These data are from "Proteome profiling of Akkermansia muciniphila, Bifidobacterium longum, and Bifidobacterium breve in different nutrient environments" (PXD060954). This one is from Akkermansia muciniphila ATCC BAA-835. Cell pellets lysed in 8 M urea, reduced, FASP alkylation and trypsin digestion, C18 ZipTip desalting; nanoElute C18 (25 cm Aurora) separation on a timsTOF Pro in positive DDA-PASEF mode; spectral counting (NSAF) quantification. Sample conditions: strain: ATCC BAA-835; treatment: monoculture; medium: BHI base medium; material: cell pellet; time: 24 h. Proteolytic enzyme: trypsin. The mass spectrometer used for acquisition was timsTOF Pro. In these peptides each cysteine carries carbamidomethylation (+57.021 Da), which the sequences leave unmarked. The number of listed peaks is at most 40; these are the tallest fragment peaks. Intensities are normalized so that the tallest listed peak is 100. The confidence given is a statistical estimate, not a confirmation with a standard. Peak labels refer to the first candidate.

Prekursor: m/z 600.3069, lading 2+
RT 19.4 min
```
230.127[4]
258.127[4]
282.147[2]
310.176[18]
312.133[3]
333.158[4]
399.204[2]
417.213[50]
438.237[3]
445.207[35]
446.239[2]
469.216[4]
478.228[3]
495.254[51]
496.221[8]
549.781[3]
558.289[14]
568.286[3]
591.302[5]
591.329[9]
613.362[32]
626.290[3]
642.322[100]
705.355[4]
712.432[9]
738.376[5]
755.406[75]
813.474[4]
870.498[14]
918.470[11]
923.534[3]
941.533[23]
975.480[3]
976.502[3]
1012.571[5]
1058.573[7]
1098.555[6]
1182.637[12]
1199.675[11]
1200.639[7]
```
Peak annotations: [(310.18, "y2 +YK"), (438.24, "y3 +Q"), (495.25, "y4 +G"), (642.32, "y5 +F"), (755.41, "y6 +L"), (918.47, "y7 +Y"), (975.48, "y8 +G"), (282.15, "b3 +[Glu->pyro-Glu]-EIG"), (445.21, "b4 +Y"), (558.29, "b5 +L"), (705.36, "b6 +F"), (478.23, "y4-17"), (738.38, "y6-17"), (417.21, "a4"), (591.30, "precursor-18^2+"), (446.24, "LFGQ internal"), (496.22, "FGQY internal")]
ID: [Glu->pyro-Glu]-EIGYLFGQYK
Estimated confidence: likely, 75%
Competing matches: something unlisted [unlikely, 25%]